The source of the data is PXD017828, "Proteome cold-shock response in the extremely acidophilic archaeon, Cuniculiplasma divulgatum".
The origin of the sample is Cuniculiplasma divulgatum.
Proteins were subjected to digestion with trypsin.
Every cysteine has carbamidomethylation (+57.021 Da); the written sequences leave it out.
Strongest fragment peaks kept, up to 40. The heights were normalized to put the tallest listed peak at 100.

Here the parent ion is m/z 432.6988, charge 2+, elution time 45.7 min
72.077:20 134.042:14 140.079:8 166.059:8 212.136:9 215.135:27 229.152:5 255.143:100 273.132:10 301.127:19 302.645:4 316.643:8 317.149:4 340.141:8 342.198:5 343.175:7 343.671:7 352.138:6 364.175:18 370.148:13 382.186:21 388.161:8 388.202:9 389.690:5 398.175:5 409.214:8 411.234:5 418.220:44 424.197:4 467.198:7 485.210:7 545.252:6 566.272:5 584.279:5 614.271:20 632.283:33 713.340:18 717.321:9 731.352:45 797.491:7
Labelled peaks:
717.321	y6
382.186	b3
545.252	b4
273.132	b4²⁺
632.283	b5
316.643	b5²⁺
731.352	b6
364.175	b3-H2O
614.271	b5-H2O
713.340	b6-H2O
370.148	internal HYS-H2O
388.161	internal HYS
584.279	internal PHYSV
Leading candidate: FPHYSVD (high, 95%)
Modifications: none
Formula: C41H53N9O12
Bond coverage: 5 of 6
From protein: Large ribosomal subunit protein uL5 (rpl5, A0A1N5VXM5)
Protein positions: 89-95
Termini: one end was not made by the enzyme
Order not fixed by the main ion series: P2-H3